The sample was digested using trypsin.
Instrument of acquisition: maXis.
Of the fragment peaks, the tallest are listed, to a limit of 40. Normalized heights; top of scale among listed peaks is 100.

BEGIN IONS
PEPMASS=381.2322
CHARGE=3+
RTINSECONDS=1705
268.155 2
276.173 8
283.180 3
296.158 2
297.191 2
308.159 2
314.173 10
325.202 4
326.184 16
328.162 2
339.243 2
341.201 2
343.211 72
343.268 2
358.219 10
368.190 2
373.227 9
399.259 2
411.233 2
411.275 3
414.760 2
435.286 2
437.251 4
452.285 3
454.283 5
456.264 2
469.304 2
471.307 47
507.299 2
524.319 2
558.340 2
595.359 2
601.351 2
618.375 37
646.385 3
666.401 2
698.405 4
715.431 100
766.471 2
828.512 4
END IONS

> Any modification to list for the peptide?
No, there is none to report.

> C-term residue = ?
Arginine, R.

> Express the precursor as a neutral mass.
The neutral mass is 1140.675 Da, from (m/z − 1.00728) × 3.

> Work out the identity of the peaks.
y3 343.211
y4 471.307
y5 618.375
y6 715.431
y6++ 358.219
y7 828.512
y7++ 414.760
b3 314.173
y3-H2O 325.202
y3-NH3 326.184
y4-NH3 454.283
y5-NH3 601.351
y6-NH3 698.405
FK internal 276.173
KPA internal 297.191
PFK internal 373.227

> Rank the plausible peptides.
LAEIPFKPAR
Confidence in the match: high, 99%

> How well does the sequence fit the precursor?
By calculation the m/z is 381.2291, which means an error of +8.1 ppm.

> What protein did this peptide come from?
Aconitate hydratase (LOC123403956, A0A8I6Z530), residues 161 to 170; the same sequence is also encoded elsewhere (other genes: 1).